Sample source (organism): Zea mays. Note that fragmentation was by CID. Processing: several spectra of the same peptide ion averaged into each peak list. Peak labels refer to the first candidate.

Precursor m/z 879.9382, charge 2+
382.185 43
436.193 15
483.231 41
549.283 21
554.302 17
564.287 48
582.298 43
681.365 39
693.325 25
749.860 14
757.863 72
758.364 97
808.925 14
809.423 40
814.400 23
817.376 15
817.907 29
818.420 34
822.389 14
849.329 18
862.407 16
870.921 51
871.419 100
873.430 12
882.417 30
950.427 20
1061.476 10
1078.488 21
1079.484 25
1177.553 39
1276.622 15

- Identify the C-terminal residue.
  Lysine, symbol K.

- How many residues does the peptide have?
  Length: 16 residues.

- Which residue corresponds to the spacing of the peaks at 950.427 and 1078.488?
  The spacing comes out at 128.061. That corresponds to glutamine (Q), residue mass 128.059.

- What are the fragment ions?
  y(4)+ = 436.193; y(5)+ +L = 549.283; y(7)+ +GS = 693.325; y(9)+ +EQ = 950.427; y(10)+ +Q = 1078.488; y(11)+ +V = 1177.553; y(12)+ +V = 1276.622; y(14)++ +HT = 757.863; y(15)++ +L = 814.400; b(3)+ +MLH = 382.185; b(4)+ +T = 483.231; b(5)+ +V = 582.298; b(6)+ +V = 681.365; b(7)+ +Q = 809.423; b(5)-H2O+ = 564.287; a(5)+ = 554.302; precursor-H2O++ = 870.921; precursor-NH3++ = 871.419; y(14)++ iso1 = 758.364; y(10)+ iso1 = 1079.484

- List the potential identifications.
  MLHTVVQEQGSLDSSK
Estimated confidence: high

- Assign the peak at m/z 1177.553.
  m/z 1177.553 = y(11)+; the last 11 residues (VQEQGSLDSSK), charge 1+.

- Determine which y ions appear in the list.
  y4, y5, y7, y9, y10, y11, y12, y14 and y15.

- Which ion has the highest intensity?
  m/z 871.419 corresponds to precursor-NH3++, i.e. the whole peptide after loss of ammonia.